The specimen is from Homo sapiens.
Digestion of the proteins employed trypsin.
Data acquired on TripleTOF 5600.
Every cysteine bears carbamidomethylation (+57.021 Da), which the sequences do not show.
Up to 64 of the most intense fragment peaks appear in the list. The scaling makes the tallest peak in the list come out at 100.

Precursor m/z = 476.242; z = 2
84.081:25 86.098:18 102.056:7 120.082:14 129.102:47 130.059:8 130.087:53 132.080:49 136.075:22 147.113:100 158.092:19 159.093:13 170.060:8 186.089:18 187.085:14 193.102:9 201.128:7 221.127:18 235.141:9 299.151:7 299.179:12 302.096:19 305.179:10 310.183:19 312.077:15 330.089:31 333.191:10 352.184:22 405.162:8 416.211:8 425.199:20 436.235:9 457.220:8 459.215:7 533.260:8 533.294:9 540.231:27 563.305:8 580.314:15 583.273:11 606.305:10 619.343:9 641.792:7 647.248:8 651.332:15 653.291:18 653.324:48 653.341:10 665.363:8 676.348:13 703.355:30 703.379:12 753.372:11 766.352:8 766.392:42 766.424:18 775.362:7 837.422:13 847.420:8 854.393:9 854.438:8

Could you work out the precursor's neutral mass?
First m/z − 1.00728, then × 2: 950.469 Da.

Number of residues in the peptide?
Residue count: 8.

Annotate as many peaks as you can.
ion	m/z
imm. K-NH3	84.081
imm. L/I	86.098
y1-H2O	129.102
y1-NH3	130.087
imm. Y	136.075
y1	147.113
a2	158.092
b2	186.089
y3	425.199
y4	540.231
y5	653.324
y6	766.392
y7	837.422

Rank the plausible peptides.
NAIIDDYK [almost certain]